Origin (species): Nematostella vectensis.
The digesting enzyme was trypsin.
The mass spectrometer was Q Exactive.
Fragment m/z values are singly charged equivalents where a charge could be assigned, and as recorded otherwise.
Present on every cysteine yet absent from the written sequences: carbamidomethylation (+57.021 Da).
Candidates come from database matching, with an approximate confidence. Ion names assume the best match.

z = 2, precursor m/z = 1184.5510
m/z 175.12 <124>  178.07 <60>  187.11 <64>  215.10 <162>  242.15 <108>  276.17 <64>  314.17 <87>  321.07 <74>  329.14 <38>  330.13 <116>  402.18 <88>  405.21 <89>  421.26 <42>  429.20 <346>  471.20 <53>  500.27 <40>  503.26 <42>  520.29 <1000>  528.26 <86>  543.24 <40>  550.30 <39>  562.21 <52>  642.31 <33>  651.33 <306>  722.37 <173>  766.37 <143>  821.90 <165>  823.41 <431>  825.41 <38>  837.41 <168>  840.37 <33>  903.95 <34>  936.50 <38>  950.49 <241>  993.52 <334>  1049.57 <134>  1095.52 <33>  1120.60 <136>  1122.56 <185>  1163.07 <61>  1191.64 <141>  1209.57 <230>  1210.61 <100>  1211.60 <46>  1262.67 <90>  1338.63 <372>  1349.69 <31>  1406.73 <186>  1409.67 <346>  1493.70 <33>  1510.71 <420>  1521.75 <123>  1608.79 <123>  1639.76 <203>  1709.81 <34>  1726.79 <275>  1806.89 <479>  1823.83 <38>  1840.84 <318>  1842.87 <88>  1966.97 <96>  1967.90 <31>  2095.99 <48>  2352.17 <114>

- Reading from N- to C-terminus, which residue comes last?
  Arginine, R.

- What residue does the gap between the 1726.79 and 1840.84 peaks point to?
  A gap of 114.05 fits asparagine (N), residue mass 114.04.

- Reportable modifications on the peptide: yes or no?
  Nope.

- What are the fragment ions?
  y1 +R = 175.12, y4 +PTF = 520.29, y5 +M = 651.33, y6 +A = 722.37, y7 +T = 823.41, y8 +I = 936.50, y9 +G = 993.52, y10 +E = 1122.56, y12 +ES = 1338.63, y13 +A = 1409.67, y14 +T = 1510.71, y15 +E = 1639.76, y16 +S = 1726.79, y17 +N = 1840.84, b2 +VD = 215.10, b3 +V = 314.17, b4 +D = 429.20, b5 +V = 528.26, b6 +N = 642.31, y4-17 = 503.26, y14-17 = 1493.70, y17-17 = 1823.83, b8-18 = 840.37, a2 = 187.11, a5 = 500.27, int DVN = 329.14, int DVD = 330.13

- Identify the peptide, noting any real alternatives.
  VDVDVNSETAESEGITAMPTFR
Assignment confidence: very strong, 99%
Other possibilities: nothing close

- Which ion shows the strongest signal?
  The peak at m/z 520.29 belongs to y4, i.e. the last 4 residues (PTFR), charge 1+.

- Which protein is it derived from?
  Thioredoxin (NEMVEDRAFT_v1g236543, A7RQN2), residues 54 to 75.

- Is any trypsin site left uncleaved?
  Missed cleavages: none.

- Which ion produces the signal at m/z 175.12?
  Peak m/z 175.12 -> y1: the last residue (R), charge 1+.